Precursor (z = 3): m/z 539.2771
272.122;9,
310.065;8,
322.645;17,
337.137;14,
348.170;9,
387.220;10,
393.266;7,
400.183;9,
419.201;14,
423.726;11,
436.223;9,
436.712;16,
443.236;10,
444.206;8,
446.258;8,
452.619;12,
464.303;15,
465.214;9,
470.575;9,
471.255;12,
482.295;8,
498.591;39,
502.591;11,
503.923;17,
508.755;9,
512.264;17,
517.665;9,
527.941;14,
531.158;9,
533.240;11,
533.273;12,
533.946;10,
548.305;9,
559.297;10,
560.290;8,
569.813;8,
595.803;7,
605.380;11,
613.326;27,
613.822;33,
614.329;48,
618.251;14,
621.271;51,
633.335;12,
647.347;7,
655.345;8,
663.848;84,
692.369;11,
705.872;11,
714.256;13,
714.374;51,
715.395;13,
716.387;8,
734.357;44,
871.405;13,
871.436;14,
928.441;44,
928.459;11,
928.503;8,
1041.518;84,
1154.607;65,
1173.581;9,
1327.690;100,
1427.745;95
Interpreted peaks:
| m/z | ion |
|---|---|
| 621.271 | y6+ |
| 734.357 | y7+ +L |
| 871.405 | y8+ +H |
| 928.441 | y9+ +G |
| 1041.518 | y10+ +I |
| 1154.607 | y11+ +L |
| 613.326 | y12++ +A |
| 663.848 | y13++ +T |
| 1427.745 | y14+ +T |
| 714.374 | y14++ |
| 613.822 | b12++ |
| 443.236 | y5-H2O+ |
| 512.264 | y10-H2O++ |
| 655.345 | y13-NH3++ |
| 705.872 | y14-NH3++ |
| 272.122 | b3-H2O+ |
| 444.206 | b5-H2O+ |
| 533.273 | p-H2O+++ |
| 387.220 | internal TTAL |
| 614.329 | b12++ isotope |
Proposed peptide: STTTALIGHLC[Carbamidomethyl]ASAGR
Estimated probability: 99%
Not ruled out: n/a
PTMs: carbamidomethylation on C11 | Chemical formula: C66H114N22O23S | Calculated mass: 1614.8148 Da | Precursor mass error: -3.3 ppm | Explained intensity: 55% | Species: Caulobacter vibrioides | Residues the ladder does not order: S1-T2, C11-A12, S13-R16

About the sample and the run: The material is from Caulobacter vibrioides NA1000. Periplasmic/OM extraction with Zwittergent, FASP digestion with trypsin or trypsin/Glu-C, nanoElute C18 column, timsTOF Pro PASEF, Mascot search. Experimental condition: strain: NA1000; medium: PYE. Protease: trypsin. The peptides were measured on timsTOF Pro.